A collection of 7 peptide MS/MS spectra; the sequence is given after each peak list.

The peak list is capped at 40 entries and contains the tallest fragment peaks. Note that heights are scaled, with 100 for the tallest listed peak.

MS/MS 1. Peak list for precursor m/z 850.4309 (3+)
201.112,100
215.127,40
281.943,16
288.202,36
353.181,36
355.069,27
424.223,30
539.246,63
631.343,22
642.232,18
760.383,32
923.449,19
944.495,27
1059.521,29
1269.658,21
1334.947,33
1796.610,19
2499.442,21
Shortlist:
#1 (pyro)-QGALADWVVLDEPLDALEIDDLR (prob. 0.90)
Mods: cyclisation to pyroglutamate on the N-terminus
Formula: C114H177N27O39
Observed mass: 2548.271 Da
Identified fragments: 288.202 [y2], 353.181 [b4], 424.223 [b5], 539.246 [b6], 631.343 [y5], 760.383 [y6], 923.449 [b9], 944.495 [y8], 1059.521 [y9], 1269.658 [y11]

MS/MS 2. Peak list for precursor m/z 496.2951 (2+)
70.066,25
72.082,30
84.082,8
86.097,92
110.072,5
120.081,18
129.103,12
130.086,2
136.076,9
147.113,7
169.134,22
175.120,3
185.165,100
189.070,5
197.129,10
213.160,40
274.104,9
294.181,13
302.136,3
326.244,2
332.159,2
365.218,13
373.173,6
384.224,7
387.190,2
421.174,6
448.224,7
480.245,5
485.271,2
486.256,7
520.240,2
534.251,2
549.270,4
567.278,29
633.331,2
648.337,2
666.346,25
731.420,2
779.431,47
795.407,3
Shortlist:
#1 LVIVSDAFK (prob. 0.99)
Mods: none
Formula: C47H78N10O13
Source protein: BolA domain-containing protein (BJF96_g1114, A0A2J8D238)
Species: Verticillium dahliae
Observed mass: 990.576 Da
Identified fragments: 72.082 [immonium V], 84.082 [immonium K-NH3], 86.097 [immonium L/I], 120.081 [immonium F], 129.103 [y1-H2O], 130.086 [y1-NH3], 147.113 [y1], 185.165 [a2], 213.160 [b2], 274.104 [int(SDA)], 294.181 [y2], 302.136 [int(VSD)], 326.244 [b3], 365.218 [y3], 373.173 [int(VSDA)], 421.174 [int(SDAF)], 480.245 [y4], 549.270 [y5-H2O], 567.278 [y5], 648.337 [y6-H2O], 666.346 [y6], 779.431 [y7]

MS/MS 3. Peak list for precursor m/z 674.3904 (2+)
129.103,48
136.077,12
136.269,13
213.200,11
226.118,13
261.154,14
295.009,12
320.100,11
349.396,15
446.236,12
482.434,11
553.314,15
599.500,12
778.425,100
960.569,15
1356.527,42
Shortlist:
#1 EARPVPQPIVNK (prob. 0.90)
Mods: none
Formula: C60H102N18O17
Observed mass: 1346.766 Da
Identified fragments: 129.103 [y1-H2O], 261.154 [y2], 553.314 [b5], 778.425 [b7]

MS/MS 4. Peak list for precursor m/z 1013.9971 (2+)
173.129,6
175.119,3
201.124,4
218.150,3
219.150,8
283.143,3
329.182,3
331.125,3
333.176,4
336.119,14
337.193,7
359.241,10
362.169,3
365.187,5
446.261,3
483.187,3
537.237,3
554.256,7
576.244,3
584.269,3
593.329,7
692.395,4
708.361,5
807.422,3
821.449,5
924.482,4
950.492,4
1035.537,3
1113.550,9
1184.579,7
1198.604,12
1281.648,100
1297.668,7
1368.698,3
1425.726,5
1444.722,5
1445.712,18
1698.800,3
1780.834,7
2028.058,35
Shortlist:
#1 SLQSDAGAVYDIDVFIDAK (prob. 0.99)
Mods: none
Formula: C90H139N21O32
Observed mass: 2025.980 Da
Identified fragments: 173.129 [a2], 201.124 [b2], 218.150 [y2], 329.182 [b3], 331.125 [int(QSD)], 333.176 [y3], 362.169 [int(DVF)], 446.261 [y4], 584.269 [b6-H2O], 593.329 [y5], 692.395 [y6], 807.422 [y7], 1035.537 [y9], 1198.604 [y10], 1297.668 [y11], 1368.698 [y12], 1425.726 [y13]

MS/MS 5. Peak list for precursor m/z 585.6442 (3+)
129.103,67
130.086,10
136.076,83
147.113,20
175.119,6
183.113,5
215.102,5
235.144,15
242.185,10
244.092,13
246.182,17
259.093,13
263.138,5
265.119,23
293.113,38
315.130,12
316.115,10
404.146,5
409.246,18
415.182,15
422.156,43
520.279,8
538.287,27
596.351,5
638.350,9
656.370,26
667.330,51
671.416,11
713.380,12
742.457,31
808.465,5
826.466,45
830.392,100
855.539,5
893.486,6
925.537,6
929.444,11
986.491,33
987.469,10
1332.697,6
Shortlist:
#1 LKVDEALGVYEEYVK (prob. 0.99)
Mods: none
Formula: C81H127N17O26
Observed mass: 1753.911 Da
Identified fragments: 129.103 [y1-H2O], 130.086 [y1-NH3], 136.076 [immonium Y], 147.113 [y1], 215.102 [int(VD)], 235.144 [int(VY-CO)], 242.185 [b2], 246.182 [y2], 259.093 [int(EE)], 263.138 [int(VY)], 265.119 [int(YE-CO)], 293.113 [int(YE)], 316.115 [int(DEA)], 404.146 [int(YEE-H2O)], 409.246 [y3], 415.182 [int(VDEA)], 422.156 [int(YEE)], 520.279 [y4-H2O], 538.287 [y4], 638.350 [b6-H2O], 656.370 [b6], 667.330 [y5], 808.465 [b8-H2O], 826.466 [b8], 830.392 [y6], 925.537 [b9], 986.491 [y8]

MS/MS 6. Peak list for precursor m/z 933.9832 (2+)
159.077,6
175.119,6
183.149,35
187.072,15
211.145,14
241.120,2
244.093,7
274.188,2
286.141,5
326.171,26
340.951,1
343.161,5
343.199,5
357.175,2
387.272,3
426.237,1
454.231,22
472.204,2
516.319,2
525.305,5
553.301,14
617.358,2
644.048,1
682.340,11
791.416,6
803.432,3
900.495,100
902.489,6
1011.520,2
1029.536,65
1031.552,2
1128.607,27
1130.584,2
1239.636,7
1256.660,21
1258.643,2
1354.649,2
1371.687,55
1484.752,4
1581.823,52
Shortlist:
#1 DAVPIDQVEPWTEIVR (prob. 0.99)
Mods: none
Formula: C84H131N21O27
Observed mass: 1865.952 Da
Identified fragments: 159.077 [a2], 175.119 [y1], 183.149 [int(PI-CO)], 187.072 [b2], 211.145 [int(PI)], 244.093 [int(DQ)], 274.188 [y2], 286.141 [b3], 326.171 [int(PID)], 343.161 [int(DQV)], 357.175 [int(IDQ)], 387.272 [y3], 454.231 [int(PIDQ)], 472.204 [int(DQVE)], 516.319 [y4], 553.301 [int(PIDQV)], 617.358 [y5], 682.340 [int(PIDQVE)], 791.416 [y13++], 803.432 [y6], 900.495 [y7], 1011.520 [y8-H2O], 1029.536 [y8], 1128.607 [y9], 1239.636 [y10-NH3], 1256.660 [y10], 1354.649 [y11-NH3], 1371.687 [y11], 1484.752 [y12], 1581.823 [y13]

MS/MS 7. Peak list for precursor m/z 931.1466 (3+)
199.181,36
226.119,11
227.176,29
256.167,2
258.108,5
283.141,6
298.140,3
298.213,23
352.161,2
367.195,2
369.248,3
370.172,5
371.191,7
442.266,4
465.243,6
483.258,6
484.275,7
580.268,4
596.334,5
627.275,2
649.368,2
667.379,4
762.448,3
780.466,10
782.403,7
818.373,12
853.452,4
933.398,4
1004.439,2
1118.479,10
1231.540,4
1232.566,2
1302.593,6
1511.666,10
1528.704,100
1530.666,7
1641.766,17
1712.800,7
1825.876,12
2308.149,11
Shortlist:
#1 IIAADPQGSILALPEALNADHANEGYK (prob. 0.99)
Mods: none
Formula: C123H195N33O41
Source protein: Cystathionine beta-synthase (BJF96_g3235, A0A444RSI8)
Species: Verticillium dahliae
Observed mass: 2790.418 Da
Identified fragments: 199.181 [a2], 226.119 [int(PQ)], 227.176 [b2], 256.167 [int(IAA)], 258.108 [int(AAD)], 283.141 [int(PQG)], 298.140 [int(PEA)], 298.213 [b3], 367.195 [y3], 369.248 [b4], 370.172 [int(PQGS)], 371.191 [int(IAAD)], 483.258 [int(PQGSI)], 484.275 [b5], 596.334 [int(PQGSIL)], 818.373 [y7], 853.452 [b9], 933.398 [y8], 1004.439 [y9], 1118.479 [y10], 1231.540 [y11], 1302.593 [y12], 1511.666 [y14-NH3], 1528.704 [y14], 1641.766 [y15], 1712.800 [y16], 1825.876 [y17], 2308.149 [y22]

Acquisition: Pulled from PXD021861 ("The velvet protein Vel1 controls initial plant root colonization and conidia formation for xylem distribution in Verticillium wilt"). Species of origin: Verticillium dahliae JR2. The digest was prepared with trypsin. The experiment used Q Exactive HF as its mass spectrometer. Charge deconvolution was applied to those fragments whose charge was readable.